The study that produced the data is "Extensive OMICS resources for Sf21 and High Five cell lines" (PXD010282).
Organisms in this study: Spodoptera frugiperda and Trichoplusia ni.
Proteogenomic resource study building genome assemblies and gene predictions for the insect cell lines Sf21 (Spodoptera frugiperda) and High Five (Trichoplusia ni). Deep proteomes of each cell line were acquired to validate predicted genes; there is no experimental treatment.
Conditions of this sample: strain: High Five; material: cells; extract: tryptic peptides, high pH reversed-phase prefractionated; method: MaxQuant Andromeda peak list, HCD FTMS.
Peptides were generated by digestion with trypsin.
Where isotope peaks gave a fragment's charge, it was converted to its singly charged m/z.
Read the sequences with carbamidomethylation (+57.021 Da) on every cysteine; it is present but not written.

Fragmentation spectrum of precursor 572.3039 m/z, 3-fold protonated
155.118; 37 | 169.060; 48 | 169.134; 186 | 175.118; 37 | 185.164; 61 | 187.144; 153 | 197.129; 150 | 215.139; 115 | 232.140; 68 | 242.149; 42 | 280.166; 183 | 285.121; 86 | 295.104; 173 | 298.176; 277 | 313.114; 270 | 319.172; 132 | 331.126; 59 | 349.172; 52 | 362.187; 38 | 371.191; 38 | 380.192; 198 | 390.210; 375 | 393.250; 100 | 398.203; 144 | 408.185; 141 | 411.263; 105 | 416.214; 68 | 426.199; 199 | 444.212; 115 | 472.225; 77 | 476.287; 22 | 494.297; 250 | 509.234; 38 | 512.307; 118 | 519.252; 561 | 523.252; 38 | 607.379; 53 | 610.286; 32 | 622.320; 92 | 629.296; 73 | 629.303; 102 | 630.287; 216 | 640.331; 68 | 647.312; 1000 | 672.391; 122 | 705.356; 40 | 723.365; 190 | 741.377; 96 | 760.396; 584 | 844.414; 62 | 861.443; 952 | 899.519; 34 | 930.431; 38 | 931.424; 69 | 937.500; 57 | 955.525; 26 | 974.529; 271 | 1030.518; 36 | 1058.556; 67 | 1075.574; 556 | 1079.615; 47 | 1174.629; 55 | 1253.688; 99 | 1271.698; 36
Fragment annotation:
m/z 169.060: b2-H2O
m/z 169.134: internal PV-CO
m/z 175.118: y1
m/z 187.144: internal TI-CO
m/z 197.129: internal PV
m/z 215.139: internal TI
m/z 232.140: y2
m/z 242.149: internal LQ
m/z 280.166: internal SIP-H2O
m/z 298.176: internal SIP
m/z 313.114: b4-H2O
m/z 319.172: y3
m/z 331.126: b4
m/z 371.191: internal LQE
m/z 390.210: y4
m/z 411.263: internal IPVT
m/z 416.214: a5
m/z 426.199: b5-H2O
m/z 444.212: b5
m/z 512.307: internal PVTIT
m/z 519.252: y5
m/z 523.252: b6-H2O
m/z 622.320: b7-H2O
m/z 629.303: y6-H2O
m/z 630.287: y6-NH3
m/z 640.331: b7
m/z 647.312: y6
m/z 723.365: b8-H2O
m/z 741.377: b8
m/z 760.396: y7
m/z 844.414: y8-NH3
m/z 861.443: y8
m/z 937.500: b10-H2O
m/z 974.529: y9
m/z 1058.556: y10-NH3
m/z 1075.574: y10
m/z 1253.688: y12-H2O
m/z 1271.698: y12
Potential peptides:
- EGGSIPVTITLQEASGR: very high, 99%
Molecular formula: C72H123N21O27 | Theoretical neutral mass: 1713.8897 Da | Backbone bonds with an ion: 12 of 16 | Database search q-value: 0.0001 | Measured neutral mass: 1713.890 Da | Residues the ladder does not order: E1-S4, P6-V7